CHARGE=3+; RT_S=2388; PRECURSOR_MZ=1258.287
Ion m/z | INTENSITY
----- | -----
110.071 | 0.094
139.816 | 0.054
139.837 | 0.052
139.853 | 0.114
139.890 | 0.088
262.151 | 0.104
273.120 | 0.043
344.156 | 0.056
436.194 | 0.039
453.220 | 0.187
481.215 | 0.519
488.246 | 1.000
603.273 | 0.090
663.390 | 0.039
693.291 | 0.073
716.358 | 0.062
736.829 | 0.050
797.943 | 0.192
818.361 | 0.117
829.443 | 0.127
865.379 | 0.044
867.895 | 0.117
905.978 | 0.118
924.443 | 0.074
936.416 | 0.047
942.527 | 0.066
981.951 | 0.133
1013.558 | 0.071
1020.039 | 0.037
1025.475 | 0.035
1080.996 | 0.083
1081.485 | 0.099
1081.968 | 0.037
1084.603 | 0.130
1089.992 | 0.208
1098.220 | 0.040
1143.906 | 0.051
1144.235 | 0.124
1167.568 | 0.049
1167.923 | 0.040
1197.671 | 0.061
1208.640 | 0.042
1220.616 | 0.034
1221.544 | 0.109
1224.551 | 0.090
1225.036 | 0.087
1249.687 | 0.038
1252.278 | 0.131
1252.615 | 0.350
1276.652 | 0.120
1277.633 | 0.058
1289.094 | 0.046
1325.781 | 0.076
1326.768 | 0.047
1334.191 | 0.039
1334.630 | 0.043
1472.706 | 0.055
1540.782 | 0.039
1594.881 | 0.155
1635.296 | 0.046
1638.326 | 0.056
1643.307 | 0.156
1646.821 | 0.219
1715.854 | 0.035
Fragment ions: 262.151 = y2 +SR; 488.246 = y4 +PE; 603.273 = y5 +D; 716.358 = y6 +L; 829.443 = y7 +L; 942.527 = y8 +I; 1013.558 = y9 +A; 1084.603 = y10 +A; 1325.781 = y12 +KI; 663.390 = y12^2; 1594.881 = y15 +PGD; 797.943 = y15^2; 905.978 = y17^2 +SE; 1020.039 = y19^2 +LD; 1276.652 = y23^2; 1540.782 = y29^2; 1646.821 = y31^2 +PD; 273.120 = b3 +NSA; 344.156 = b4 +A; 481.215 = b5 +H; 693.291 = b7 +PD; 865.379 = b9 +TA; 936.416 = b10 +A; 1221.544 = b13 +GLD; 736.829 = b15^2 +HN; 818.361 = b16^2 +Y; 867.895 = b17^2 +V; 924.443 = b18^2 +L; 981.951 = b19^2 +D; 1025.475 = b20^2 +S; 1089.992 = b21^2 +E; 1472.706 = b29^2; 1643.307 = b32^2 +LLD; 1081.485 = b21-NH3^2; 453.220 = a5; 1252.278 = prec-H2O^3; 1252.615 = prec-NH3^3; 110.071 = imm H
Candidate: NSAAHPDTAAGLDHNYVLDSEPGDKIAAILLDPESR
ID confidence: 99%
Elemental formula: C162H254N46O58
Calculated monoisotopic mass: 3771.8340 Da
Matched intensity: 78%
Cleavages seen: 23 of 35
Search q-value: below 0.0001
Species: Akkermansia muciniphila
Order not shown by the fragments: N1-A3, P6-D7, T8-A9, G11-D13, H14-N15, P22-D24, K25-I26, P33-E34, S35-R36

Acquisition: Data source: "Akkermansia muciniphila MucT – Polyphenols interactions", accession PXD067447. The sample was prepared from Akkermansia muciniphila ATCC BAA-835. The protease used was trypsin. Mass spectrometer Orbitrap Exploris 480, fragmentation HCD.